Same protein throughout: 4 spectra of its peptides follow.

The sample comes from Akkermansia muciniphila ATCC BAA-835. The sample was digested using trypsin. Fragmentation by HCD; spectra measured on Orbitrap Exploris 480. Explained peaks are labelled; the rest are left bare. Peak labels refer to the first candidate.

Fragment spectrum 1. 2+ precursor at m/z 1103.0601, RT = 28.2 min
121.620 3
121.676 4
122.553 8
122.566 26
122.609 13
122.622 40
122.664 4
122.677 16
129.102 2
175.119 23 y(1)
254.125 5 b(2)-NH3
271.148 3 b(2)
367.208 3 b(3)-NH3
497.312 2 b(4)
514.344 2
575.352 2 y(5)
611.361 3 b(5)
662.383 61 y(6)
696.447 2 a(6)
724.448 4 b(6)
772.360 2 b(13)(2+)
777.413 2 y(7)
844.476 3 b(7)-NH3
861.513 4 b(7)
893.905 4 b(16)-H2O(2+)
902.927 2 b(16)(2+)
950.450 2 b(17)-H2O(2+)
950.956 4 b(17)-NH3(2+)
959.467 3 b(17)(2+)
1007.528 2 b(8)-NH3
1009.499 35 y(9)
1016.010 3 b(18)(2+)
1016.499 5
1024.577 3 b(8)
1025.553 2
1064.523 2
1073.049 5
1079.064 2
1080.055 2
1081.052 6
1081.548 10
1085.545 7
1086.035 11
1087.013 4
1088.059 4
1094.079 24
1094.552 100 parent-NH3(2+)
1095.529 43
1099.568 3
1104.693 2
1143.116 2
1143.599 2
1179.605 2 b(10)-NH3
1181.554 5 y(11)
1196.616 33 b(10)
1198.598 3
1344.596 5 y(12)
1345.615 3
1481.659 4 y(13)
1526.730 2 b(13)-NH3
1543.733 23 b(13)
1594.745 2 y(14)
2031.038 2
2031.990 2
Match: NRLINLHYGDMTDSSSLIR
Confidence in the match: 99%
Close rivals: nothing close

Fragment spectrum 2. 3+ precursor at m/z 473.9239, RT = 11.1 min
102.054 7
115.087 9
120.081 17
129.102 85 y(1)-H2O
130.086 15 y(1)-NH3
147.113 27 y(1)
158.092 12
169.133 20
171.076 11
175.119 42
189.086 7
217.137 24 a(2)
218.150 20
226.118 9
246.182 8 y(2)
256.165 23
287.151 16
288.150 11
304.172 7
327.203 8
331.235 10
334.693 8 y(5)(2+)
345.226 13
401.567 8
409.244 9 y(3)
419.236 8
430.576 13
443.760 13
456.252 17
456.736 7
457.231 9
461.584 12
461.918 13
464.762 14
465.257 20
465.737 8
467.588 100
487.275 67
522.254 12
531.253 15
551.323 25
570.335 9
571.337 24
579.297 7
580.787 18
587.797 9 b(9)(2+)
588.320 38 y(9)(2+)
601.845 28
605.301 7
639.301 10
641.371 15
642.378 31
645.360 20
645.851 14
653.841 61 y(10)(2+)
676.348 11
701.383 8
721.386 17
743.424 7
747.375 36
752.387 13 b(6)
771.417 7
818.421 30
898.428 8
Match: IMVRHDMKYVK
Confidence in the match: 99%
Close rivals: nothing close

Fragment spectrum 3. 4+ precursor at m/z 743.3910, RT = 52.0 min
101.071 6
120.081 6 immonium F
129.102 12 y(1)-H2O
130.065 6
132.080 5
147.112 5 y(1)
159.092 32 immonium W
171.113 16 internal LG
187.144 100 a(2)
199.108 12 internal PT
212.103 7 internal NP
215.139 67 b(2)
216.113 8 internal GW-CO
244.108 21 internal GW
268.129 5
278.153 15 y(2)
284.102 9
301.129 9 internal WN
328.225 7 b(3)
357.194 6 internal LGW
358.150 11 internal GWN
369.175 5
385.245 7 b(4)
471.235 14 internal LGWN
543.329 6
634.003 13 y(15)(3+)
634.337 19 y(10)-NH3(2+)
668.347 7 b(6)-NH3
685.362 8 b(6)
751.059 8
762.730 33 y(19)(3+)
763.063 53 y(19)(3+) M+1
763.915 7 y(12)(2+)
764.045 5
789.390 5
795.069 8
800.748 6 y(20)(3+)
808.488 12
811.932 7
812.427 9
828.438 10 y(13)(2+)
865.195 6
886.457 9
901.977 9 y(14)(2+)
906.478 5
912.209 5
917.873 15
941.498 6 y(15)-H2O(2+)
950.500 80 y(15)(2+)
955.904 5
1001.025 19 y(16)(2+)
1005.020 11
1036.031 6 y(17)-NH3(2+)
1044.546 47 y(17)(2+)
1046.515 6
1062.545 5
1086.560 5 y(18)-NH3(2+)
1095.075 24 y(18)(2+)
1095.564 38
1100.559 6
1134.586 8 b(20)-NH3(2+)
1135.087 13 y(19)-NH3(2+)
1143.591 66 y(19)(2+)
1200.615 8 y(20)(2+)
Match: TLLGWNPTSTPFEELVRIMVRHDMK
Confidence in the match: 99%
Close rivals: nothing close

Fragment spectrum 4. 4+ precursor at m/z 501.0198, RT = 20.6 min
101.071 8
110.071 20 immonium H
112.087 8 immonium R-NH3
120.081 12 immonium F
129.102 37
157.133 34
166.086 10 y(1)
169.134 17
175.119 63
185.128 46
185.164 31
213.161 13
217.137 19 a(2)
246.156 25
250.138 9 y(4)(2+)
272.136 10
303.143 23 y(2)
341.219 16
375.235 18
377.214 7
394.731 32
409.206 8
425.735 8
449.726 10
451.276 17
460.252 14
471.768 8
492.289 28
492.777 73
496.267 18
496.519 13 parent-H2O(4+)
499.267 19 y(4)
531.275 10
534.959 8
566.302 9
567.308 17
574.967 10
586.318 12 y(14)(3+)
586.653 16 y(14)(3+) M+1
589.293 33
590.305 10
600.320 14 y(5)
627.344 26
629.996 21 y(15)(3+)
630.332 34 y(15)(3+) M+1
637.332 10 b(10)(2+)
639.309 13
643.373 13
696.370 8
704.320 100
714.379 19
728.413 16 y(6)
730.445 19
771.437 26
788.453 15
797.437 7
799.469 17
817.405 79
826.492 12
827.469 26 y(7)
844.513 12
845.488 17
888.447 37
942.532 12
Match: IMVRHDMKYVKTPVHF
Confidence in the match: 99%
Close rivals: nothing close
Probably mixed in: RDLIESIR, charge 2, m/z 501.29; its peaks: y(1) 175.119, b(2) 272.136, y(3) 375.235, b(5) 627.344, b(6) 714.379, y(6) 730.445

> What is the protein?
GDP-mannose 4,6-dehydratase (gmd, B2URI9).

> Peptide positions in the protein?
NRLINLHYGDMTDSSSLIR (59-77), TLLGWNPTSTPFEELVRIMVRHDMK (323-347), IMVRHDMKYVK (340-350), IMVRHDMKYVKTPVHF (340-355).

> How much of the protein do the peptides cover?
They cover 52 of 355 residues (15%).